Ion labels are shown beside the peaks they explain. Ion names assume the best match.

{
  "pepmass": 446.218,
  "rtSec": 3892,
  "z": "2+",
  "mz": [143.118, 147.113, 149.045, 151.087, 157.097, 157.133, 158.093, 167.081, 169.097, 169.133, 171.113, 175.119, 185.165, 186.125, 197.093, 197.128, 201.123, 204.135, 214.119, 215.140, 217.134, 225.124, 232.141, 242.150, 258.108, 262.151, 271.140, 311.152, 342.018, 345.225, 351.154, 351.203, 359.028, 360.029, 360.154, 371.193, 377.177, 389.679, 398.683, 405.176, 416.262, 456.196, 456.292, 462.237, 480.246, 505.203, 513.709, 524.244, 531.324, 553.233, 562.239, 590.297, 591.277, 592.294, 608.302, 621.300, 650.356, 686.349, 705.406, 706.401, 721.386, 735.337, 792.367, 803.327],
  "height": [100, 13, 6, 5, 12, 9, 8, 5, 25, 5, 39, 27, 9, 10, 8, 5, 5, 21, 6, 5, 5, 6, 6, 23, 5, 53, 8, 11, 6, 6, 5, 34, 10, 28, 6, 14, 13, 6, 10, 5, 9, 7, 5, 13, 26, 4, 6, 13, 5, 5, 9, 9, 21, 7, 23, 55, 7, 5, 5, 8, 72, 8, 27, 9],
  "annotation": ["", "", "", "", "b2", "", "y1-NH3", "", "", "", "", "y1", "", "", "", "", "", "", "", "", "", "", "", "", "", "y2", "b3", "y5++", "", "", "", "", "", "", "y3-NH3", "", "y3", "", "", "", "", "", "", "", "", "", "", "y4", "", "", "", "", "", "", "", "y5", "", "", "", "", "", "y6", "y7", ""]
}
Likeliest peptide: VGNPFDSR (almost certain, 99%)
Calculated mass: 890.4246 Da | Bond coverage: 7 of 7 | Taxon: Rattus norvegicus | Peptide ends: one end was not made by the enzyme | Stretches of unproven order: none

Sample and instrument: The origin of the sample is Rattus norvegicus. Conditions of this sample: strain: Sprague-Dawley; material: liver; treatment: none (standard diet alone); dose: 0 mg/kg body weight; medium: standard diet; time: 12 weeks. The protein sample was treated with trypsin for digestion. Instrument and fragmentation method: Q Exactive, HCD.